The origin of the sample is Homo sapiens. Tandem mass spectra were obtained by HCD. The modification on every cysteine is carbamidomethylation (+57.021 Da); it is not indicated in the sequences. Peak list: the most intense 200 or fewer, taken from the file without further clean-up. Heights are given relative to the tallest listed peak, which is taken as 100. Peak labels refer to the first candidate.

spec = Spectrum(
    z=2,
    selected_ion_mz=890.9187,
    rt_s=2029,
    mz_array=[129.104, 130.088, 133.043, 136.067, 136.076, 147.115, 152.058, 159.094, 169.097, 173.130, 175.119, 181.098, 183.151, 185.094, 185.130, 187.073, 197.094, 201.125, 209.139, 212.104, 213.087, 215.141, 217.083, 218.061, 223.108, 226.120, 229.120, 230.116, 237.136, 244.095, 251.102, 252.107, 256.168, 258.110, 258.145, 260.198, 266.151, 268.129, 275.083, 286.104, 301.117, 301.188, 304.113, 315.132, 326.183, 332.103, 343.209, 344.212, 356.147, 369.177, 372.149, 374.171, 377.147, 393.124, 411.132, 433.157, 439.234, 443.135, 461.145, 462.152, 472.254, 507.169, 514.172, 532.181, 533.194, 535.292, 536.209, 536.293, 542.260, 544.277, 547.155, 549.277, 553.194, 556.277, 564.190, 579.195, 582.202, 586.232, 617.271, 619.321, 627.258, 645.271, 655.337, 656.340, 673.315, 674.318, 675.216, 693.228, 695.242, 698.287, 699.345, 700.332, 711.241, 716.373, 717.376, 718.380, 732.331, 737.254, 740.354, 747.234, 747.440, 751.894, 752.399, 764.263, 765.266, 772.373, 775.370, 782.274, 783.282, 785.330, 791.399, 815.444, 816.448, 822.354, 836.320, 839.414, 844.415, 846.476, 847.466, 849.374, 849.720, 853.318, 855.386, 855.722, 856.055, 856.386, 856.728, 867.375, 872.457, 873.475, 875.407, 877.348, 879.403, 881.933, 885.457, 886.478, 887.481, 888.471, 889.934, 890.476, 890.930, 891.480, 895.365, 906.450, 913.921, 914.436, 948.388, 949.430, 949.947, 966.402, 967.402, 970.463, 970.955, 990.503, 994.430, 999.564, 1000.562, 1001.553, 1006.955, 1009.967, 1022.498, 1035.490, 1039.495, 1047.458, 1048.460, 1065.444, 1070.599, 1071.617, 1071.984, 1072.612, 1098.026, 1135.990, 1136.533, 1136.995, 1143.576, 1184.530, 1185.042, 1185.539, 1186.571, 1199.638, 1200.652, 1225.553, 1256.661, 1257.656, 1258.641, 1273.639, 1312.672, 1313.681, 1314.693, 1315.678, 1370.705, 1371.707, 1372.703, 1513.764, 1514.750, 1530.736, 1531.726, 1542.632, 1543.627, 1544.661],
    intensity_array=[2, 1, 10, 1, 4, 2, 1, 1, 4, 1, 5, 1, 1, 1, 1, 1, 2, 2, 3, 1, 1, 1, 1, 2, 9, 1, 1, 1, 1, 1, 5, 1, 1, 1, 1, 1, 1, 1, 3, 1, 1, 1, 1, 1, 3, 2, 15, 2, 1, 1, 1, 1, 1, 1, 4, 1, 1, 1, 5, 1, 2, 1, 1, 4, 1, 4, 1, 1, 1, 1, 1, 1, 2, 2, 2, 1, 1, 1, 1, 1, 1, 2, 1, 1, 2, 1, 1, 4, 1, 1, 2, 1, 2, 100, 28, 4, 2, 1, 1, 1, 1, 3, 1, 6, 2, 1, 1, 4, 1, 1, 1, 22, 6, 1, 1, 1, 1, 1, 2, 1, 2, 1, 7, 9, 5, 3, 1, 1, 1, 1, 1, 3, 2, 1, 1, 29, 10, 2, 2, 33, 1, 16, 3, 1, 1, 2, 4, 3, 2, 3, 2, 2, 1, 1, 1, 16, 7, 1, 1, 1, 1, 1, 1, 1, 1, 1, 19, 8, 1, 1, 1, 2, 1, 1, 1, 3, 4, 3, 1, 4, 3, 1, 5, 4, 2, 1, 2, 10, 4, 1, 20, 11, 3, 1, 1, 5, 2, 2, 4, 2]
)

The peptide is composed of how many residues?
It has 17 residues.

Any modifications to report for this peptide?
No modifications to list.

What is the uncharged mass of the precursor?
Taking the proton mass 1.00728 off the m/z and then multiplying by 2 gives 1779.823 Da.

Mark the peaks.
y1 (175.119), y3 (343.209), y4 (472.254), y5 (619.321), y6 (716.373), y7 (815.444), y8 (886.478), y9 (999.564), y10 (1070.599), y11 (1199.638), y12 (1256.661), y13 (1313.681), y14 (1370.705), y15 (1530.736), b2 (251.102), b3 (411.132), b6 (582.202), b7 (711.241), b8 (782.274), b9 (895.365), b10 (966.402), y3-17 (326.183), y6-17 (699.345), b3-18 (393.124), b5-18 (507.169), b6-18 (564.190), b7-18 (693.228), b8-18 (764.263), b9-18 (877.348), b10-18 (948.388), b11-18 (1047.458), a2 (223.108), PA internal (169.097), AL internal (185.130), GE internal (187.073), CG internal (218.061), ALA internal (256.168), GEA internal (258.110), CGG internal (275.083), GGGE internal (301.117), GGEA internal (315.132), CGGG internal (332.103), PFE internal (374.171), PFEPA internal (542.260), imm(C(cam)) (133.043), imm(Y) (136.076), b2 isotope (252.107), y3 isotope (344.212), y6 isotope (717.376), y6 2nd isotope (718.380), b8-18 isotope (765.266), b8 isotope (783.282), y7 isotope (816.448), y8 isotope (887.481), b10 isotope (967.402), y9 isotope (1000.562), b11-18 isotope (1048.460), y12 isotope (1257.656), y13 isotope (1314.693), y14 isotope (1371.707), y14 2nd isotope (1372.703), y15 isotope (1531.726)

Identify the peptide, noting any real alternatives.
1. SYCGGGEALAVPFEPAR - very strong

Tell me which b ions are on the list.
b2, b3, b6, b7, b8, b9 and b10.

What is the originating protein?
UPF0598 protein C8orf82 (C8orf82, Q6P1X6), residues 128 to 144.

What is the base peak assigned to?
Peak m/z 716.373 -> y6: the last 6 residues (PFEPAR), charge 1+.

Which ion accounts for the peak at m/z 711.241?
m/z 711.241 is labelled b7, which refers to the first 7 residues (SYCGGGE), charge 1+.